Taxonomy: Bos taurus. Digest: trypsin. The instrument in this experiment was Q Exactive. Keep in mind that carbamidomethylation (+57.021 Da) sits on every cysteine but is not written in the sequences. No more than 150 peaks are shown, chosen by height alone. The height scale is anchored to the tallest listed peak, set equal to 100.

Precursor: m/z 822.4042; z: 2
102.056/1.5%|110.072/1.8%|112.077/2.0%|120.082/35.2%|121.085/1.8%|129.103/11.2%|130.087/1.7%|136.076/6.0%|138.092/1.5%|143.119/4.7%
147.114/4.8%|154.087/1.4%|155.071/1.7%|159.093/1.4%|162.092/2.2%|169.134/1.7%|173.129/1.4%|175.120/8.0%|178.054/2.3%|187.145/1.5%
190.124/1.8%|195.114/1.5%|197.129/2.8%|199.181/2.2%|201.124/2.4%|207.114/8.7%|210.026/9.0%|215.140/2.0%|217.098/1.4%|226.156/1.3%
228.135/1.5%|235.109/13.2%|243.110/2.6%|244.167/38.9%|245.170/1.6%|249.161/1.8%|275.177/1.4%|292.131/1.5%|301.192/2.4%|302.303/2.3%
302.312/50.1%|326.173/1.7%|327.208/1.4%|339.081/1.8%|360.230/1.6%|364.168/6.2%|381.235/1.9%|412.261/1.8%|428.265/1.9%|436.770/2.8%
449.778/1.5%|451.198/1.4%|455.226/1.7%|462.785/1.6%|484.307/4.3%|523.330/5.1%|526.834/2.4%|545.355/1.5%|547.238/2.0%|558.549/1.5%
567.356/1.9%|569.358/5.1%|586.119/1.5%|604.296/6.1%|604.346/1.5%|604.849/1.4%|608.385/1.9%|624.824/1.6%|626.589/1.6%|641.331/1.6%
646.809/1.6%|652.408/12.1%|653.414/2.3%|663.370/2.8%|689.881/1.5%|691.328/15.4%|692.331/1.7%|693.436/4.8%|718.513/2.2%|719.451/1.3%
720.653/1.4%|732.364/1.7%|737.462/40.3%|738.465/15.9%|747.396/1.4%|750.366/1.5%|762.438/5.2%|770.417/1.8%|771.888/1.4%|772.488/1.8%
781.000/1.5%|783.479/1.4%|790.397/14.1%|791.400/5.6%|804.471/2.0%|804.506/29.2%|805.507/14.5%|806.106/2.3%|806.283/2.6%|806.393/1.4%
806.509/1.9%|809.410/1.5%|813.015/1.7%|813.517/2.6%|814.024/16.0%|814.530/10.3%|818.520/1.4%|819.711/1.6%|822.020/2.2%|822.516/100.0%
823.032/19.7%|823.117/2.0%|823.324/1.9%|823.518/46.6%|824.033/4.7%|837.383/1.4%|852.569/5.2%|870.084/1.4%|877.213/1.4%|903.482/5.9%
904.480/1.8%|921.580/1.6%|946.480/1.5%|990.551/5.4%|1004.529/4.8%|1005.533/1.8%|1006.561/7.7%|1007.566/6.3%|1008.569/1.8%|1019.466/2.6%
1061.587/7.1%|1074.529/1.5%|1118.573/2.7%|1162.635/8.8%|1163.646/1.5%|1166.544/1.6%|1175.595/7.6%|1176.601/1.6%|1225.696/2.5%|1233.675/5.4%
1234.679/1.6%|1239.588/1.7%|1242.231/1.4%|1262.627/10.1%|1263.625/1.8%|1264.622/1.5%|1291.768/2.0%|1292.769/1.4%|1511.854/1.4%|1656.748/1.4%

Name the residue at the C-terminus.
Lysine [K].

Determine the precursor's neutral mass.
1642.794 Da, the result of (m/z minus 1.00728) times 2.

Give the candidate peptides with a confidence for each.
1. FSFSGNTLVSSSADPK	very strong

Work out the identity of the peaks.
imm(F) 120.082; imm(F) isotope 121.085; y1-H2O 129.103; y1-NH3 130.087; y1 147.114; a2 207.114; b2-H2O 217.098; y2-H2O 226.156; b2 235.109; y2 244.167; y2 isotope 245.170; internal FSG 292.131; b3-H2O 364.168; b4-H2O 451.198; y6 604.296; y7 691.328; y7 isotope 692.331; y8 790.397; y8 isotope 791.400; b8-NH3 837.383; y9 903.482; y9 isotope 904.480; y10 1004.529; y10 isotope 1005.533; y11 1118.573; y12 1175.595; y12 isotope 1176.601; y13 1262.627; y13 isotope 1263.625; y13 2nd isotope 1264.622